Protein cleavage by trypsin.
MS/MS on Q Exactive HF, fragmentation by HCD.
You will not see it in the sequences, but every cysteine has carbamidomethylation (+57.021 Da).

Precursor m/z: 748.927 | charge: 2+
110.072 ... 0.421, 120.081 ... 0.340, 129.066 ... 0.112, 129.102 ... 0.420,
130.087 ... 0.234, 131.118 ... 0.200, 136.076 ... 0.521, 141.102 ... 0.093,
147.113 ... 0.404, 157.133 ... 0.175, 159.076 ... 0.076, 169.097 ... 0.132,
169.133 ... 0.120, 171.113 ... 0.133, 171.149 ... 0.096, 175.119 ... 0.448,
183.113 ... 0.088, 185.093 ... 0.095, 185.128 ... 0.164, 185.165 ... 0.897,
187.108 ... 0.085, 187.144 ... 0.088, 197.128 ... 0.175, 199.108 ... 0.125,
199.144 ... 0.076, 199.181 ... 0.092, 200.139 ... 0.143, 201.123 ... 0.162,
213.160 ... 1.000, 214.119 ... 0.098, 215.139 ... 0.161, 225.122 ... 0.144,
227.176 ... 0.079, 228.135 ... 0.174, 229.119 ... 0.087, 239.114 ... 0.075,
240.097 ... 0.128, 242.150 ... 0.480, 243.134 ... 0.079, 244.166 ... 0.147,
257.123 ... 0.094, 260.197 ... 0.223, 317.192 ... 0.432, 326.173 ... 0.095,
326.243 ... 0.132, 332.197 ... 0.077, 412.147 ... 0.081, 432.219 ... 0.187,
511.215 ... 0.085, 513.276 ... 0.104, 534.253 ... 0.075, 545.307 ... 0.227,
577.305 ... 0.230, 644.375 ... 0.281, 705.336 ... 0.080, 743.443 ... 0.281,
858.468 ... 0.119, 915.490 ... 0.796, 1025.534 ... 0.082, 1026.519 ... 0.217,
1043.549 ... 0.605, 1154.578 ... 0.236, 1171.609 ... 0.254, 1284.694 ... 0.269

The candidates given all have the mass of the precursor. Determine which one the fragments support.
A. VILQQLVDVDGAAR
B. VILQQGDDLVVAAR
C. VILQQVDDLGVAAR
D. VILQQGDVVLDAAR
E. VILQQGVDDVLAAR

D = VILQQGDVVLDAAR. b and y ions matched to peaks: 8 for A, 10 for B, 8 for C, 13 for D and 10 for E.

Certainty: 99%
Annotated peaks:
y1 175.119
y3 317.192
y4 432.219
y5 545.307
y6 644.375
y7 743.443
y8 858.468
y9 915.490
y10 1043.549
y11 1171.609
y12 1284.694
b2 213.160
b3 326.243
y10-H2O 1025.534
y10-NH3 1026.519
y10-H2O²⁺ 513.276
y11-NH3 1154.578
y11-H2O²⁺ 577.305
a2 185.165
internal-VV-CO 171.149
internal-VV 199.144
internal-IL-CO 199.181
internal-LD-CO 201.123
internal-IL 227.176
internal-LD 229.119
internal-LQ 242.150
internal-QQ 257.123